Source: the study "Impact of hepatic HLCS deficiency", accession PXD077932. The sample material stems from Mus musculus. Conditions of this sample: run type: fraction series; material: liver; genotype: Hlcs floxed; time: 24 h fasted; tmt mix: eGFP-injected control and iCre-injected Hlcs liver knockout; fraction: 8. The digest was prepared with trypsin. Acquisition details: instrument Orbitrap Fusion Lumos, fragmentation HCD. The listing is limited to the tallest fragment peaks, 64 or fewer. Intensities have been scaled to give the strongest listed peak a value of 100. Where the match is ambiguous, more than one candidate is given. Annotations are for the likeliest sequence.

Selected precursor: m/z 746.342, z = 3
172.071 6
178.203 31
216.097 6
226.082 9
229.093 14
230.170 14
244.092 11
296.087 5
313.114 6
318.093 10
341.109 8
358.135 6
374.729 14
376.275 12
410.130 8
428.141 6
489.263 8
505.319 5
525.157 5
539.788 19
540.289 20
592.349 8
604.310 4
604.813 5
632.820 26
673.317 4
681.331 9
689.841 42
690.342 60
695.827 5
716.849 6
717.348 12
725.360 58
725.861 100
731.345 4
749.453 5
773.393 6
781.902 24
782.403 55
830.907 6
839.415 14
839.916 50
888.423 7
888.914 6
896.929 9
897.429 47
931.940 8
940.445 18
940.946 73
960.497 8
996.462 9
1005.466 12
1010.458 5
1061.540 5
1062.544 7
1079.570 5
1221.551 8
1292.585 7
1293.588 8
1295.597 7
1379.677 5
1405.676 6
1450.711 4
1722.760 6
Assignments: 376.28 y1+ +K(tmt), 505.32 y2+ +E, 592.35 y3+ +S, 374.73 y4++ +R, 489.26 y7++ +GGD, 539.79 y8++ +T, 604.31 y9++ +E, 632.82 y10++ +G, 689.84 y11++ +N, 725.36 y12++ +A, 781.90 y13++ +L, 839.42 y14++ +D, 896.93 y15++ +D, 940.45 y16++ +S, 229.09 b3+ +GGN, 358.14 b4+ +E, 960.50 y7-NH3+, 1061.54 y8-NH3+, 681.33 y11-NH3++, 716.85 y12-NH3++, 773.39 y13-NH3++, 830.91 y14-NH3++, 888.42 y15-NH3++, 931.94 y16-NH3++, 996.46 y17-NH3++, 341.11 b4-NH3+, 428.14 b5-NH3+, 216.10 internal-TGG, 318.09 internal-SDD, 230.17 whole tag, 540.29 y8++ 13C, 604.81 y9++ 13C, 690.34 y11++ 13C, 725.86 y12++ 13C
Sequences that fit: {"GGNESDDLANGETGGDRSEK(tmt)": 0.99}
Mods: a TMT 6/10/11-plex tag on K20 | Calculated monoisotopic mass: 2236.0043 Da | Intensity explained: 57% | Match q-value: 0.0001 | Order not shown by the fragments: G1-N3, G14-D16